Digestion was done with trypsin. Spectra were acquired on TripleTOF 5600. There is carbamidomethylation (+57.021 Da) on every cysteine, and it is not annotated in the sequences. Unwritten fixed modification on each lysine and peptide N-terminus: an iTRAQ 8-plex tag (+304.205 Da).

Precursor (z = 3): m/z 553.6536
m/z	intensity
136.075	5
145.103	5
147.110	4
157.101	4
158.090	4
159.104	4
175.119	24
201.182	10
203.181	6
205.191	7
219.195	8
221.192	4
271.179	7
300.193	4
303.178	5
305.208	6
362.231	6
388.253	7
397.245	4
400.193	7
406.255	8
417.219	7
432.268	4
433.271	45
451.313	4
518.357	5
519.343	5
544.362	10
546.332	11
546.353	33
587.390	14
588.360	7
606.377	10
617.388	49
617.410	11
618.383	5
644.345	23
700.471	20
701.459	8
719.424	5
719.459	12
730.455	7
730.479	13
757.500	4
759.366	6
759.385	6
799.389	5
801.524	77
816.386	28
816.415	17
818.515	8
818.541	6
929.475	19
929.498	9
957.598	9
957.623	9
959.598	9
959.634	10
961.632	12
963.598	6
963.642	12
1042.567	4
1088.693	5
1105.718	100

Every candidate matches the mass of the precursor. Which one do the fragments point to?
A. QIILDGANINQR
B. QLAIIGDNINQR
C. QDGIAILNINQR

The answer is B. Matched b and y ion counts: 6 for A, 12 for B and 5 for C.

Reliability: 99%
Explained peaks: 158.090 [y1-17], 175.119 [y1], 303.178 [y2], 400.193 [y3-17], 417.219 [y3], 433.271 [b1], 518.357 [a2], 546.353 [b2], 617.388 [b3], 644.345 [y5], 730.479 [b4], 759.366 [y6], 816.386 [y7], 929.475 [y8], 1042.567 [y9]